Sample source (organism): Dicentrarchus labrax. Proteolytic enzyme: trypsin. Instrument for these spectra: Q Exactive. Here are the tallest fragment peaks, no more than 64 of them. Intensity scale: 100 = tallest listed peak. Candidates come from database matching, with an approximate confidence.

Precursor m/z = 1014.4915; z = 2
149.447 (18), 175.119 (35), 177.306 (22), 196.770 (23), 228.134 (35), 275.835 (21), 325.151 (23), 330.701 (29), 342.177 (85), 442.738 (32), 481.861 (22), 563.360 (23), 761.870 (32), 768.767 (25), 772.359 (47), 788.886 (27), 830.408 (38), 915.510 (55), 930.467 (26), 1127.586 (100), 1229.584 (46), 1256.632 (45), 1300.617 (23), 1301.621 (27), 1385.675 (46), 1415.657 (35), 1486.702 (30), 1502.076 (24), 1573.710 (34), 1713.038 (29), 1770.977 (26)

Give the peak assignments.
- y1 +R, 175.119
- y7, 830.408
- y11, 1229.584
- y12 +A, 1300.617
- y13 +D, 1415.657
- y14 +A, 1486.702
- y15 +S, 1573.710
- b2 +IN, 228.134
- b3 +N, 342.177
- b3-NH3, 325.151
- y12 iso1, 1301.621

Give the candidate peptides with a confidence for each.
{"INNLSADAGNEVNNELANR": "99%"}

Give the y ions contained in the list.
y1, y7, y11, y12, y13, y14 and y15.